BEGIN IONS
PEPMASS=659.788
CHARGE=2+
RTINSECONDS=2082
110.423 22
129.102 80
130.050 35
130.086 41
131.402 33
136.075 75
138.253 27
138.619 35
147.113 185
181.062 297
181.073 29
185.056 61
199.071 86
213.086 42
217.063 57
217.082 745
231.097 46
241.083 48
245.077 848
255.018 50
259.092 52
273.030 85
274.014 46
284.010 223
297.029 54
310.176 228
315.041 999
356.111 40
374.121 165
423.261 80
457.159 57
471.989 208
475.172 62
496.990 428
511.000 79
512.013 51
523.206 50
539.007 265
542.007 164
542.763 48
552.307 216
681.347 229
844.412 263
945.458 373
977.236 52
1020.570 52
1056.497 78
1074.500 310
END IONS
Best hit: DEETYEEIYK
Probability: 99%
Close rivals: none
Molecular formula: C58H83N11O24 | Calculated mass: 1317.5612 Da | Species: Homo sapiens
Annotation: 129.102 [y1-H2O]; 130.086 [y1-NH3]; 136.075 [imm(Y)]; 147.113 [y1]; 213.086 [internal ET-H2O]; 217.082 [a2]; 231.097 [internal ET]; 241.083 [internal EE-H2O]; 245.077 [b2]; 259.092 [internal EE]; 310.176 [y2]; 356.111 [b3-H2O]; 374.121 [b3]; 423.261 [y3]; 457.159 [b4-H2O]; 475.172 [b4]; 523.206 [internal EETY]; 552.307 [y4]; 681.347 [y5]; 844.412 [y6]; 945.458 [y7]; 1056.497 [y8-H2O]; 1074.500 [y8]

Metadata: The sample analysed here came from Homo sapiens. Peptide fragmentation: HCD.